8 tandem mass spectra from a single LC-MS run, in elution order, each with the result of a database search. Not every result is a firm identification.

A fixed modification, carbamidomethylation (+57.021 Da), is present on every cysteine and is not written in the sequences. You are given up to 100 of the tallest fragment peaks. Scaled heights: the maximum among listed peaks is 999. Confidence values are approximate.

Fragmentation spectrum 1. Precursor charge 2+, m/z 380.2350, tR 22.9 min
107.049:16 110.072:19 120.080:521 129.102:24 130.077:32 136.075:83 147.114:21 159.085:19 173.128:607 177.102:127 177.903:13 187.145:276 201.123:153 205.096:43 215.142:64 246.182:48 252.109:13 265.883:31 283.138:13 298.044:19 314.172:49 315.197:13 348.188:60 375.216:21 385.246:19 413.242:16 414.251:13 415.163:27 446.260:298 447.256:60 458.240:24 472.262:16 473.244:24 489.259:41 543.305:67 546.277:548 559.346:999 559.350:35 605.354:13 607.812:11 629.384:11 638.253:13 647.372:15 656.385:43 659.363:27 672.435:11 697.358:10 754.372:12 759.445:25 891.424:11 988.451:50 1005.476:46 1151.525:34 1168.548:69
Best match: none found

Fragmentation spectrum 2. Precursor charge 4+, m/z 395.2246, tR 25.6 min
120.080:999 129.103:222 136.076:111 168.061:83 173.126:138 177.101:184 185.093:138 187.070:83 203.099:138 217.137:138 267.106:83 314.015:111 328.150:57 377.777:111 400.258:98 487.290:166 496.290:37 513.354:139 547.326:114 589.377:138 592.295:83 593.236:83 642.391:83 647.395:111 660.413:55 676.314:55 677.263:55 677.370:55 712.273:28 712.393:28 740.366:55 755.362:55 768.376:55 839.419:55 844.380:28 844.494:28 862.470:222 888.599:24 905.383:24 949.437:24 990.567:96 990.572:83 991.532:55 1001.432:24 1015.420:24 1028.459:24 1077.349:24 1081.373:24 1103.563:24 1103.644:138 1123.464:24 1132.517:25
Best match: TEMILKGYEIRPK
Conf.: 0.80
Interpreted peaks: y1-H2O 129.103, immonium Y 136.076, a2 203.099, y4 513.354, y5 642.391, y7 862.470, y8 990.572, y9 1103.644

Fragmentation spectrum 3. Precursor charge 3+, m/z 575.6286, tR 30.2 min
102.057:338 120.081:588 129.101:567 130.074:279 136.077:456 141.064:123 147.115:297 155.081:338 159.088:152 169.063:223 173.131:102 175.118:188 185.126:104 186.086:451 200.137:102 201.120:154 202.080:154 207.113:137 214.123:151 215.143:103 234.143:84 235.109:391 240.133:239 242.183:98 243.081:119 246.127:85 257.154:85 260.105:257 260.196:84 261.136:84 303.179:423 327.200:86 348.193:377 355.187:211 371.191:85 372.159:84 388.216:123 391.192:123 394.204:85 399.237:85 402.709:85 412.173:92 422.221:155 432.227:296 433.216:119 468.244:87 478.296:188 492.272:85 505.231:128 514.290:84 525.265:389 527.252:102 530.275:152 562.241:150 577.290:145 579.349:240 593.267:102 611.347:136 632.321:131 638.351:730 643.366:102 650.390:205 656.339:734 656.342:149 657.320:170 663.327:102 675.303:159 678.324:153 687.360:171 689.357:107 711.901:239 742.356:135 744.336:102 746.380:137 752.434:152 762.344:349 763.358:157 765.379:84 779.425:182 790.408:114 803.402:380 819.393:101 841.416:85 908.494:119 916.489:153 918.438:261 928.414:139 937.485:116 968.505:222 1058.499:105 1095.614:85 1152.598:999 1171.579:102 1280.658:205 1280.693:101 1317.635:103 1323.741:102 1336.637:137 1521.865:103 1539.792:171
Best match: GQMQKPFEEATFALK
Conf.: 0.95
Precursor error: +2.1 ppm; Matched intensity: 24%
Interpreted peaks: immonium E 102.057, immonium F 120.081, y1-H2O 129.101, y1 147.115, b2-NH3 169.063, b2 186.086, y2 260.196, y4 478.296, y5 579.349, y6 650.390, y7 779.425, y10 1152.598, y11 1280.693, y13 1539.792

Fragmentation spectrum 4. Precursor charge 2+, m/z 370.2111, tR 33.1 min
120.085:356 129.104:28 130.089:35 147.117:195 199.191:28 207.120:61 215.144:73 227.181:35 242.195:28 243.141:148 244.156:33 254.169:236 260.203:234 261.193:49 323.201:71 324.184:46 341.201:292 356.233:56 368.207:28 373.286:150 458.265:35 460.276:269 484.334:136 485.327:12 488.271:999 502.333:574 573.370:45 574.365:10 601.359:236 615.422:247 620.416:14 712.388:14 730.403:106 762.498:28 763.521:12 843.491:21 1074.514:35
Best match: not identified

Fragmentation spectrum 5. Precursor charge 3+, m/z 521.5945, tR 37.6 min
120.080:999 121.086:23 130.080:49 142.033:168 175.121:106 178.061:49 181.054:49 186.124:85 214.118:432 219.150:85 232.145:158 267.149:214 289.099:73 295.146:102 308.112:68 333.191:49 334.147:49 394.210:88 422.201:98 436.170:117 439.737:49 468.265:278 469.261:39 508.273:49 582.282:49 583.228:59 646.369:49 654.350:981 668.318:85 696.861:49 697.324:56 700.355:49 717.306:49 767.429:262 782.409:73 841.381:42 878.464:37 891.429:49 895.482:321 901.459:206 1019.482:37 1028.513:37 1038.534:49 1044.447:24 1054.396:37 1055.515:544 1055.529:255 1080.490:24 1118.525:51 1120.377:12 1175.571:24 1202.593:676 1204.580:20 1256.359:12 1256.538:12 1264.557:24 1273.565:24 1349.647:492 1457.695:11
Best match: GGVFFCQIWHVGR
Conf.: 0.99
Precursor error: +0.3 ppm; Matched intensity: 72%
Interpreted peaks: immonium F 120.080, y1 175.121, a3 186.124, b3 214.118, y2 232.145, internal FF-CO 267.149, internal FF 295.146, internal VFF 394.210, y7-NH3^2 439.737, y4 468.265, internal FFCQ 583.228, y5 654.350, y6 767.429, y7-NH3 878.464, b8-H2O 891.429, y7 895.482, y8 1055.515, y9 1202.593, y10 1349.647

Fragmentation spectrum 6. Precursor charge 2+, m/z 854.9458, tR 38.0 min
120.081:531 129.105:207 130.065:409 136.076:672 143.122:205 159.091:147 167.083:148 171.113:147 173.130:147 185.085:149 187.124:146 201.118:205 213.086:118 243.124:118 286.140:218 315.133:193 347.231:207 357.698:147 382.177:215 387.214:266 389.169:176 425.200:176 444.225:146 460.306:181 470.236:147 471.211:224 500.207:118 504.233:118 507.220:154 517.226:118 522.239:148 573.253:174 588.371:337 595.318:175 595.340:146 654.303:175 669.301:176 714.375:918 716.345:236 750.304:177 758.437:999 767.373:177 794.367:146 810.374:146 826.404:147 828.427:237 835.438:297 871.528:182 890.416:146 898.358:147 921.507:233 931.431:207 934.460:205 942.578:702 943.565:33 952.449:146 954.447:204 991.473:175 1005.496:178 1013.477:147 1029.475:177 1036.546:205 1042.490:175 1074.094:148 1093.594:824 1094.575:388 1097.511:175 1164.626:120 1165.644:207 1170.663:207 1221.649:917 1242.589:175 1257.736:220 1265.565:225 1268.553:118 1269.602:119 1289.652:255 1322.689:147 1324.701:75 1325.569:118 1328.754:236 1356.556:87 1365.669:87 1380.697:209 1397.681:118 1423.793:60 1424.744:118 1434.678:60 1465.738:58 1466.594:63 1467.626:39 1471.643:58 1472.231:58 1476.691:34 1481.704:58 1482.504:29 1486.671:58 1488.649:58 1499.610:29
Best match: AVDTTGAGDSFVGALLSK
Conf.: 0.99
Precursor error: +5.3 ppm; Matched intensity: 17%
Interpreted peaks: immonium F 120.081, b2 171.113, b3 286.140, y3 347.231, y6 588.371, y11 1093.594, y12 1164.626, y13 1221.649, y14 1322.689

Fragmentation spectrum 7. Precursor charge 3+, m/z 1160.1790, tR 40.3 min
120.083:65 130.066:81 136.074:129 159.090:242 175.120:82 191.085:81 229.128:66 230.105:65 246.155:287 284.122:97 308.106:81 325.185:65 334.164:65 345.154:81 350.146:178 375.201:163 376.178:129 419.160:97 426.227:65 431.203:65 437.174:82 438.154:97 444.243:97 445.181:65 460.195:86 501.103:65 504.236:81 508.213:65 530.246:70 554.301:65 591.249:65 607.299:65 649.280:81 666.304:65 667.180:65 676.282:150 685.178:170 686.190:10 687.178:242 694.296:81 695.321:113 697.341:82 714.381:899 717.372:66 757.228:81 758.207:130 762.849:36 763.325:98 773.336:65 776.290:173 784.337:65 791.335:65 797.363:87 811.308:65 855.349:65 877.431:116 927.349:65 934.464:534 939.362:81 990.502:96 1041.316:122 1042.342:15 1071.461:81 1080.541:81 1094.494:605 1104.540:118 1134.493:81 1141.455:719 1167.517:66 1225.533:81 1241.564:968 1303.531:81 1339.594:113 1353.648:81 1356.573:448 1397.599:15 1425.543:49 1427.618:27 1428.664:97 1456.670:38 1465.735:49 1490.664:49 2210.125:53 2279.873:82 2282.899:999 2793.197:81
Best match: no confident match

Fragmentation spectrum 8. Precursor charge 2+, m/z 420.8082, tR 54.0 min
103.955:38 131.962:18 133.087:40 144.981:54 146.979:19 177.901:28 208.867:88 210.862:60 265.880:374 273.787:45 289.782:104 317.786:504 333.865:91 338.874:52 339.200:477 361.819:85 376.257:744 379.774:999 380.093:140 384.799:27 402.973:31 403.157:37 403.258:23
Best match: no reliable match

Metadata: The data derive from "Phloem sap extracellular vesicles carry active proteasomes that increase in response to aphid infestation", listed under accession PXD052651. Sample source (organism): Cucumis melo var. momordica. Experimental condition: material: phloem sap extracellular vesicles. Digestion was done with trypsin. The instrument was TripleTOF 5600.